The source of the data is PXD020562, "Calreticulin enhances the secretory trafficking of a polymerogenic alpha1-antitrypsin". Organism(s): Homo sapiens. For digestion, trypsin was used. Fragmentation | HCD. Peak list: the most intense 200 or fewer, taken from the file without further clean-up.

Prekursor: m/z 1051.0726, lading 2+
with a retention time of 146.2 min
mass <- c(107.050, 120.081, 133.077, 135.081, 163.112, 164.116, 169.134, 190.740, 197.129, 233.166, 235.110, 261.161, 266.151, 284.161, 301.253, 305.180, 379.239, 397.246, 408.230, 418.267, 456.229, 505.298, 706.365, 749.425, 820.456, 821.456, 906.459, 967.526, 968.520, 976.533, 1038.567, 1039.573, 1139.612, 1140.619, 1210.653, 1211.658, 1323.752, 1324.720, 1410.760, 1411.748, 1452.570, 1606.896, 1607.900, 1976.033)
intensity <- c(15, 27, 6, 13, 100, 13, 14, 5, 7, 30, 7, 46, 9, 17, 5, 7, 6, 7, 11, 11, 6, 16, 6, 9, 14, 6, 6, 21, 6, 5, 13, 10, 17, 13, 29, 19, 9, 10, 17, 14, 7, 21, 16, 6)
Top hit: IFFSPVSIATAFAMLSLGTK, probability 99%
Modified residues: none
Molecular formula: C100H157N21O26S
Mass error: -1.1 ppm
Backbone bonds with an ion: 14 of 19
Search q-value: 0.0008
From protein: Alpha-1-antitrypsin (SERPINA1, P01009)
Taxon: Homo sapiens
Observed mass: 2100.131 Da
Identified fragments: 305.180 -> y3, 418.267 -> y4, 505.298 -> y5, 749.425 -> y7, 820.456 -> y8, 967.526 -> y9, 1038.567 -> y10, 1139.612 -> y11, 1210.653 -> y12, 1323.752 -> y13, 1410.760 -> y14, 1606.896 -> y16, 261.161 -> b2, 408.230 -> b3, 233.166 -> a2, 169.134 -> int. PV-CO, 197.129 -> int. PV, 266.151 -> int. SPV-H2O, 284.161 -> int. SPV, 397.246 -> int. PVSI, 120.081 -> Imm-F, 821.456 -> y8+i, 1039.573 -> y10+i, 1140.619 -> y11+i, 1211.658 -> y12+i, 1607.900 -> y16+i